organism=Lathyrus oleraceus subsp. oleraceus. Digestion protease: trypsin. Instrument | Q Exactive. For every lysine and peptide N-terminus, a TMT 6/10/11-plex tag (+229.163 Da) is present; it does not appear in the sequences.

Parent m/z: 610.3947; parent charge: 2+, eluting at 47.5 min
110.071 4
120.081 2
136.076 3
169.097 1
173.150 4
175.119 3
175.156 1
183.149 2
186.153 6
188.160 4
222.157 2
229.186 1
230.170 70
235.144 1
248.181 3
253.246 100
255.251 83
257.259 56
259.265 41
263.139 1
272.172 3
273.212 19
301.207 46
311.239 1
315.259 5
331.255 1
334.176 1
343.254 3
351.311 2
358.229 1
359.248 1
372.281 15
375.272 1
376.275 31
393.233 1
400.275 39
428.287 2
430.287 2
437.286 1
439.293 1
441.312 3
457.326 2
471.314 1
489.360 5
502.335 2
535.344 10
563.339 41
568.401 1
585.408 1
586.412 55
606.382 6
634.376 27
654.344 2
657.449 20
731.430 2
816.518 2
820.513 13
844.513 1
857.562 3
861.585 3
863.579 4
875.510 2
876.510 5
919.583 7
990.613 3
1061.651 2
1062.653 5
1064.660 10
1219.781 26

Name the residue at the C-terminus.
It is lysine (K).

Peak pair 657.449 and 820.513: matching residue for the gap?
Gap: 163.064 | Match: tyrosine (Y) | Residue mass: 163.063

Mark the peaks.
immonium Y at 136.076 | int. AP at 169.097 | cleaved tag at 230.170 | int. VY-CO at 235.144 | int. VY at 263.139 | a_1 at 273.212 | b_1 at 301.207 | int. VYA at 334.176 | y_1-NH3 at 359.248 | a_2 at 372.281 | y_1 at 376.275 | b_2 at 400.275 | y_2 at 489.360 | a_3 at 535.344 | b_3 at 563.339 | y_3-H2O at 568.401 | y_3 at 586.412 | a_4 at 606.382 | b_4 at 634.376 | y_4 at 657.449 | b_5 at 731.430 | a_6 at 816.518 | y_5 at 820.513 | b_6 at 844.513 | y_6 at 919.583 | prec at 1219.781

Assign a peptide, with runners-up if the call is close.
{"AVYAPLK": 0.99}